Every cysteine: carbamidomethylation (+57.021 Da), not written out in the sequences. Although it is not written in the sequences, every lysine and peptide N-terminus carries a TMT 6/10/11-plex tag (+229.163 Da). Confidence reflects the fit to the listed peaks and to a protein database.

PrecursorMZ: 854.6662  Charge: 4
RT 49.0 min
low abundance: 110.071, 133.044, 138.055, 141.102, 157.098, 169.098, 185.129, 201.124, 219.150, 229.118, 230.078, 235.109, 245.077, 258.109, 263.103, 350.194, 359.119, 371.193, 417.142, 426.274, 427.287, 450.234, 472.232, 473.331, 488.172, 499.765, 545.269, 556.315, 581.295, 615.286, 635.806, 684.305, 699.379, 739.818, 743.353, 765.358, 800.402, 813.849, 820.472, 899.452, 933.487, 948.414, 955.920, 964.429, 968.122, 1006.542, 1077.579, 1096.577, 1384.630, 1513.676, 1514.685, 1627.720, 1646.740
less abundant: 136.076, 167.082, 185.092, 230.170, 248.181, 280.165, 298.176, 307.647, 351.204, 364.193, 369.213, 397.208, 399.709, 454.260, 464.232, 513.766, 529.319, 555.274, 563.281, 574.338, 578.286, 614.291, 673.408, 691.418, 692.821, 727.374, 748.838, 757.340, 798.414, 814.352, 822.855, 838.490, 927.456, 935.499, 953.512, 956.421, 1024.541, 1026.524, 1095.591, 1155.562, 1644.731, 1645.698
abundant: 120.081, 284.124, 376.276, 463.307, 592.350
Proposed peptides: unidentified

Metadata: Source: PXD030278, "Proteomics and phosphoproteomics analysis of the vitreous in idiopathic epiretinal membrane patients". Sample from Homo sapiens. enzyme=trypsin. Instrument and fragmentation method: Orbitrap Exploris 480, HCD.